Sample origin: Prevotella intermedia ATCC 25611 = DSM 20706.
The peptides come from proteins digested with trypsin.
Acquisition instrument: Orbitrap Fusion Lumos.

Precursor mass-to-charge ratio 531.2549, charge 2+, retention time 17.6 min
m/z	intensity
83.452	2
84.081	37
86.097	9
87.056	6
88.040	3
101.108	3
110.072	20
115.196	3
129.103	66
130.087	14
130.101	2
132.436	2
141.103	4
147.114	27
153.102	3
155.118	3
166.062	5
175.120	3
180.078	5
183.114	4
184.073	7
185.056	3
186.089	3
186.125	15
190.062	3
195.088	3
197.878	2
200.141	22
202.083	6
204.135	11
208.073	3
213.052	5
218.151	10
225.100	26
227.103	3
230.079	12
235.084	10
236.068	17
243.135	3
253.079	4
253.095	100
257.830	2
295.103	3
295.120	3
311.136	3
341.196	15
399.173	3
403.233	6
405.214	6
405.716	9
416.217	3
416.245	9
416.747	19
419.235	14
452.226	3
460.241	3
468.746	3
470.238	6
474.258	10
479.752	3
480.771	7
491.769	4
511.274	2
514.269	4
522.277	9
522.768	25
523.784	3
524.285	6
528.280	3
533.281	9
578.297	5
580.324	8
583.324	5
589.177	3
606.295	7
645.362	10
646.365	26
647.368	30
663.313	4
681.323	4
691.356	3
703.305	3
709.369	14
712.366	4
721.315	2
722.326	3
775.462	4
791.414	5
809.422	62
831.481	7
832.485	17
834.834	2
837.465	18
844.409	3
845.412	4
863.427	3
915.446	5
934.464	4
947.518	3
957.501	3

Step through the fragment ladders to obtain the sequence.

Precursor m/z 531.2549 at 2+ works out to 1060.495 Da neutral mass.

y series from the C-terminal end, starting value H2O + H+ (19.018):
y1 147.114: +128.096 = K
y2 204.135: +57.021 = G
y3 341.196: +137.061 = H
y4 470.238: +129.042 = E
y5 583.324: +113.086 = L/I
y6 712.366: +129.042 = E
y7 809.422: +97.056 = P
From the final y ion to the full peptide (MH+): 252.08 = a gap, perhaps D + H

Series: b; read from: N-terminus; start: a proton (1.007):
b2 253.095: +252.088 = a gap, perhaps D + H
b? 721.315: +468.220 = a stretch that the mass alone does not identify
Mass difference, last b ion to MH+ minus H2O: 322.18 = a stretch that the mass alone does not identify

These steps get as far as <gap 252.088>PELEHGK, leaving the gaps open. Read L as L or I.

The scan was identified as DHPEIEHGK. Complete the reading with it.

- DH: calculated 252.086, observed 252.088
Its calculated mass is 1060.494 Da, and the precursor gives 1060.495.

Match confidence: 99%
What each peak is:
* 147.114 = y1
* 204.135 = y2
* 341.196 = y3
* 470.238 = y4
* 583.324 = y5
* 712.366 = y6
* 809.422 = y7
* 405.214 = y7^2
* 253.095 = b2
* 721.315 = b6
* 129.103 = y1-H2O
* 130.087 = y1-NH3
* 186.125 = y2-H2O
* 452.226 = y4-H2O
* 791.414 = y7-H2O
* 235.084 = b2-H2O
* 703.305 = b6-H2O
* 88.040 = a1
* 225.100 = a2
* 606.295 = int PEIEH
* 663.313 = int PEIEHG
* 84.081 = K-NH3 immonium
* 86.097 = L/I immonium
* 101.108 = K immonium
* 110.072 = H immonium